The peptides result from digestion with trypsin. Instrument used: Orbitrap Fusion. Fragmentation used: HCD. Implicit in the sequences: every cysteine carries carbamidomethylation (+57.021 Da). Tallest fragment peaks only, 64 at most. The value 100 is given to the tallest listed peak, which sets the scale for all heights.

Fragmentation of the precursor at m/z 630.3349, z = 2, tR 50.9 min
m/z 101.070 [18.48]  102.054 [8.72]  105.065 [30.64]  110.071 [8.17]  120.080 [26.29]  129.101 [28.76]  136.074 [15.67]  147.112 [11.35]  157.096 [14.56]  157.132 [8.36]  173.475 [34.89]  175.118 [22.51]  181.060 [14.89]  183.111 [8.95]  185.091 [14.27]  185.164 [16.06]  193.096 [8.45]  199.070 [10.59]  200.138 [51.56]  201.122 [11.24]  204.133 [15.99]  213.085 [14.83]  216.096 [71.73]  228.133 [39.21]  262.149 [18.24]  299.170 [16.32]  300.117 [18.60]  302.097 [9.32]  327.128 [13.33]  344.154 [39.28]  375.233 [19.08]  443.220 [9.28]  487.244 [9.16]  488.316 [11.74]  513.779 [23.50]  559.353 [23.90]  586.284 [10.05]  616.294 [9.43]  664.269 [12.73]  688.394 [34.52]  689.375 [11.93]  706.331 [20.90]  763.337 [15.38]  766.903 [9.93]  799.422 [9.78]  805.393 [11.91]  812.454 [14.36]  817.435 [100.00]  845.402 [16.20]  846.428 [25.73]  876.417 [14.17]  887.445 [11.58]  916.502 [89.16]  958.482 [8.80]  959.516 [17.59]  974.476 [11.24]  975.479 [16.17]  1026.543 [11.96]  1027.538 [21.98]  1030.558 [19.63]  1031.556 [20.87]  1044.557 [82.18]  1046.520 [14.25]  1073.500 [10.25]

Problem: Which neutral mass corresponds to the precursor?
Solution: 1258.655 Da, calculated as (m/z − 1.00728) × 2.

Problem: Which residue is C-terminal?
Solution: Arginine (R)

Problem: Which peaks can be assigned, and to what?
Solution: 175.12 (y1); 262.15 (y2); 375.23 (y3); 488.32 (y4); 559.35 (y5); 688.39 (y6); 817.44 (y7); 916.50 (y8); 1044.56 (y9); 216.10 (b2); 344.15 (b3); 443.22 (b4); 799.42 (y7-H2O); 1026.54 (y9-H2O); 1027.54 (y9-NH3); 513.78 (y9-H2O 2+); 199.07 (b2-NH3); 327.13 (b3-NH3); 183.11 (int LS-H2O); 200.14 (int QV-CO); 201.12 (int LS); 228.13 (int QV); 101.07 (immonium Q); 102.05 (immonium E)

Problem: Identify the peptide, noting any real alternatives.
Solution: SQQVEEALLSR
Assignment confidence: 0.99

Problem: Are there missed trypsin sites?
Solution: Zero.